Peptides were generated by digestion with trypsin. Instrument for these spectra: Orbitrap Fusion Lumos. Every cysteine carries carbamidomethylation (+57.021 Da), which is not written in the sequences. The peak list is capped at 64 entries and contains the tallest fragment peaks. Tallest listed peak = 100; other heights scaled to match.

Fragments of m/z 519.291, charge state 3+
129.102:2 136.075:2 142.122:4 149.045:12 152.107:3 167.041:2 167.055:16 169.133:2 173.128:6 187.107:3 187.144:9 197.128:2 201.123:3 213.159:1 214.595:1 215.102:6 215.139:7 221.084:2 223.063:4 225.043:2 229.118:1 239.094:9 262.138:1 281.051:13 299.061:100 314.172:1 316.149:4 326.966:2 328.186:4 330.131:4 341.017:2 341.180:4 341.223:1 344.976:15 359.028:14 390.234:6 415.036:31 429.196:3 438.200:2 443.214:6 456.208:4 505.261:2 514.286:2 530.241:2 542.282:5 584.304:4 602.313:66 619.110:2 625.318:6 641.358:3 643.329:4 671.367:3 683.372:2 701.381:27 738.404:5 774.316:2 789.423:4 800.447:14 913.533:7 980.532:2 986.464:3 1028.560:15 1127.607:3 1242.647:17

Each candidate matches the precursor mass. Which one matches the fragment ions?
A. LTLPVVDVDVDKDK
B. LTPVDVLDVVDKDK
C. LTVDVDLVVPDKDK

C fits best. The number of matched b and y ions is 5 for A, 5 for B and 12 for C.

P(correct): 99%
Fragment matches: 129.102 = y1-H2O; 187.107 = y3-NH3^2; 187.144 = a2; 197.128 = b2-H2O; 215.139 = b2; 262.138 = y2; 314.172 = int VDV; 316.149 = int TVD; 328.186 = int VDL; 330.131 = int DVD; 341.180 = int PDK; 390.234 = y3; 429.196 = int VDVD; 443.214 = int DVDL; 456.208 = int PDKD; 505.261 = y4; 584.304 = y5-H2O; 602.313 = y5; 625.318 = b6-H2O; 643.329 = b6; 671.367 = y12^2; 683.372 = y6-H2O; 701.381 = y6; 738.404 = b7-H2O; 800.447 = y7; 913.533 = y8; 1028.560 = y9; 1242.647 = y11